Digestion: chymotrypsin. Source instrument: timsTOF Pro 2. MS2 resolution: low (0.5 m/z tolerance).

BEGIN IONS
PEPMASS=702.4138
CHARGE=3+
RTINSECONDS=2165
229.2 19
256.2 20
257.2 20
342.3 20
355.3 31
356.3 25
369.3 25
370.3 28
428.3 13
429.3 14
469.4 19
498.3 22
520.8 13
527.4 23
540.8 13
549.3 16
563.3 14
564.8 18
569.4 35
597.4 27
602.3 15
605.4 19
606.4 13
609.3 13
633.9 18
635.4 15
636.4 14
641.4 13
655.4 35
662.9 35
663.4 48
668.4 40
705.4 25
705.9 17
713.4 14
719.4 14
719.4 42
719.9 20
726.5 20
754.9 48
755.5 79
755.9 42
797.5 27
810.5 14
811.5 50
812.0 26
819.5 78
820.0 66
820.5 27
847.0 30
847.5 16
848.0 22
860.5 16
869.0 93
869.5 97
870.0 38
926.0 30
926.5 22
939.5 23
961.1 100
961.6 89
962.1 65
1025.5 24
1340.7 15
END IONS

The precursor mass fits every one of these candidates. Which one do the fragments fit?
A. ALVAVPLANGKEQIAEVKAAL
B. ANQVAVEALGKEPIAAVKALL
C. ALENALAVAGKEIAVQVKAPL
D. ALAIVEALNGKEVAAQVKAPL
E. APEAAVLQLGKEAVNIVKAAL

Answer: D
Ion matches (b and y): 2 for A, 5 for B, 9 for C, 21 for D and 4 for E.

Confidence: 99%
Marked peaks: 229.2 y2, 256.2 b3, 369.3 b4, 428.3 y4, 527.4 y5, 540.8 b11++, 597.4 b6, 605.4 b12++, 641.4 y19+++, 655.4 y6, 662.9 y13++, 668.4 b7, 719.4 y14++, 726.5 y7, 754.9 y15++, 797.5 y8, 819.5 y16++, 869.0 y17++, 926.0 y18++, 939.5 b19++, 961.1 y19++, 1025.5 y10